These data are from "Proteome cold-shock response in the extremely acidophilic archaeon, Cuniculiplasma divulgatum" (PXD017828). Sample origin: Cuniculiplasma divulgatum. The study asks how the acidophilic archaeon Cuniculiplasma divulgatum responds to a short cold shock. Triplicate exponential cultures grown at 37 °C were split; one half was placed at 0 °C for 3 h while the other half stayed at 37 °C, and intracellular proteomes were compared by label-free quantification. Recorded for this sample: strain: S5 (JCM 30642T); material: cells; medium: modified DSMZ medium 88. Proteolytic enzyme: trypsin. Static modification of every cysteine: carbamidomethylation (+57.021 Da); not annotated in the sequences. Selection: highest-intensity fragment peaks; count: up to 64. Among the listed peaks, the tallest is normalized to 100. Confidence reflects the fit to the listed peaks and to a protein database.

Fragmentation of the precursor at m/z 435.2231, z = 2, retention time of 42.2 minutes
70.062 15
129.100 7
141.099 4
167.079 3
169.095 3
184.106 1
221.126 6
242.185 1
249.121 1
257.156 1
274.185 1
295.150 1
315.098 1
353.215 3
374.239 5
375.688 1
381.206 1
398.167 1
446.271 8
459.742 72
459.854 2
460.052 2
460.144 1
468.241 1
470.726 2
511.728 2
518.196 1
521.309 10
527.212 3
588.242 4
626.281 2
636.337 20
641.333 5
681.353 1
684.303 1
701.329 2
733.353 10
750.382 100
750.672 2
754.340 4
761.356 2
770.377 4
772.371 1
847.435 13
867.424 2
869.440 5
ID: VESFYPK - 90%
Mods: none | Calculated mass: 868.4331 Da | Precursor mass error: -1.6 ppm | Intensity explained: 5% | Bonds covered: 3 of 6 | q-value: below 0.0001 | Protein: CDGSH-type zinc finger domain protein (CPM_0280, A0A1N5SPP9) | Location: 62-68 | Protein's organism: Cuniculiplasma divulgatum | Measured neutral mass: 868.432 Da
Marked peaks:
- y5, 641.333
- p, 869.440
- y6, 770.377
- b5, 626.281